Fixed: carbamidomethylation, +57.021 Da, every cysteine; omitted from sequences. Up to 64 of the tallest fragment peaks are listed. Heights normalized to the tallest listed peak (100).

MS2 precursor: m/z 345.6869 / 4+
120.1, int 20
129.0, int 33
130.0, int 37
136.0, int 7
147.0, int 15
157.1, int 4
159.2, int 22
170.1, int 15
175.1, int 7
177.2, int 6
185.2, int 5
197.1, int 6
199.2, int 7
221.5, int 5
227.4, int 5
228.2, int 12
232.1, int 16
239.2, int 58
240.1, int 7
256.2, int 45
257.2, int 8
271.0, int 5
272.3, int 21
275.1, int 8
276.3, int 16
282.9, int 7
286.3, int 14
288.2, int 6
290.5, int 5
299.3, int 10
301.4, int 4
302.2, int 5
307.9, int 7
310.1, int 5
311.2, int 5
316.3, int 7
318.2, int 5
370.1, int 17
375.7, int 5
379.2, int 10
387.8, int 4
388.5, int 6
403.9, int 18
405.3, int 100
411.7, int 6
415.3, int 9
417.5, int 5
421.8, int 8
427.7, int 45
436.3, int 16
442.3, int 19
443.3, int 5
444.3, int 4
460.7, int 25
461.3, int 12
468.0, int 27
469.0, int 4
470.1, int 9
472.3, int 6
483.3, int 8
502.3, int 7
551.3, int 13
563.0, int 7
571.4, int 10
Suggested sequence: VRWEFCNLKK 99%
Mods: only the fixed ones
Molecular formula: C63H98N18O15S
Error: +0.4 ppm
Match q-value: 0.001
Protein's organism: Ovis aries
Precursor neutral mass: 1378.718 Da
Order taken from the database: F5-C6, N7-K9
Peak annotations:
120.1 imm(F)
129.0 b2^2 or y1-H2O
147.0 y1
159.2 imm(W)
228.2 a2
239.2 b2-NH3
256.2 b2
286.3 b4^2
405.3 y6^2
427.7 y9^3
442.3 b3
443.3 b3+i
470.1 y7^2
502.3 y4
571.4 b4

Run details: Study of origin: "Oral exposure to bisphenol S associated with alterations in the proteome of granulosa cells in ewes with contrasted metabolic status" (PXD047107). The sample was prepared from Ovis aries. The study examines how chronic oral bisphenol S exposure (0 or 50 µg/kg/day) affects the granulosa cell proteome of ewes on restricted or well-fed diets, in a 2x2 design with 4 pooled biological replicates per group. Conditions of this sample: strain: Ile-de-France; material: granulosa cells from preovulatory follicles; fraction: gel band 1. The digesting enzyme was trypsin. Spectra from LTQ Orbitrap Velos. Fragment masses are of low resolution, good to about 0.5 m/z.